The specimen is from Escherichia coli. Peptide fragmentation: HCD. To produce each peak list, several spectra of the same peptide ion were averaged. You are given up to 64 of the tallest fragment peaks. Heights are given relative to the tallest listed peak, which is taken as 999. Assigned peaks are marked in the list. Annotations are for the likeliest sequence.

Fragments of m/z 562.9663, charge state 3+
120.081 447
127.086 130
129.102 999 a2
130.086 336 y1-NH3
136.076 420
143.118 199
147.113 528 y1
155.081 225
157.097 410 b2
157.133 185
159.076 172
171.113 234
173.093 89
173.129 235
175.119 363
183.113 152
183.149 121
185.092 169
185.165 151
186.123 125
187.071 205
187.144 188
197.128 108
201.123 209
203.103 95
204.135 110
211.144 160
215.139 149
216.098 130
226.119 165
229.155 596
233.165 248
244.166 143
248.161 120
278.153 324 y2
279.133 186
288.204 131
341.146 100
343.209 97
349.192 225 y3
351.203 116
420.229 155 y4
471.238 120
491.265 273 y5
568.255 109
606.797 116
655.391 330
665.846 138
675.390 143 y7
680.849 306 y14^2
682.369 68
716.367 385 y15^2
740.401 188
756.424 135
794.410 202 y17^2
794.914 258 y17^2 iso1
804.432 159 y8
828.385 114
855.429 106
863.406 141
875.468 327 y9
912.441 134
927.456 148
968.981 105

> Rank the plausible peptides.
VGVAGGENKAEAIAAAMK
Certainty: firm

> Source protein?
Transcriptional regulator LsrR (lsrR, P76141), residues 280 to 297.

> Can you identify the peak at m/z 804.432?
The signal at m/z 804.432 corresponds to y8, namely the last 8 residues (EAIAAAMK), charge 1+.

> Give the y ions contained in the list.
y1, y2, y3, y4, y5, y7, y8, y9, y14, y15 and y17.